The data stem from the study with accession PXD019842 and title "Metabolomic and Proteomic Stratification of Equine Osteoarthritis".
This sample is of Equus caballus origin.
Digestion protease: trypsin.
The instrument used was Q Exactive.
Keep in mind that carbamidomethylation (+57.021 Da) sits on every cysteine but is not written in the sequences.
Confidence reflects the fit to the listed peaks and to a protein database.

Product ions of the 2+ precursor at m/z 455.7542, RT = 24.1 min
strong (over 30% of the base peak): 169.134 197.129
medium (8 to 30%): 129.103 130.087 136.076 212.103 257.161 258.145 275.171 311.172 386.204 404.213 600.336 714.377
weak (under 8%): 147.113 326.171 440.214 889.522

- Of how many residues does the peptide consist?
  Its length is 8 residues.

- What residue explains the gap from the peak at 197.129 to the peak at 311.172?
  A difference of 114.043 is observed; it matches asparagine (N), residue mass 114.043.

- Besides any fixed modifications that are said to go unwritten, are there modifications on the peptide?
  Modifications to report: none.

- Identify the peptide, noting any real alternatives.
  PVNPVEQK (99%)

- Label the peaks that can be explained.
    147.11 y1+
  275.17 y2+
  404.21 y3+
  600.34 y5+
  714.38 y6+
  197.13 b2+
  311.17 b3+
  129.10 y1-H2O+
  130.09 y1-NH3+
  257.16 y2-H2O+
  258.15 y2-NH3+
  386.20 y3-H2O+
  169.13 a2+
  212.10 int. NP
  326.17 int. PVE
  440.21 int. NPVE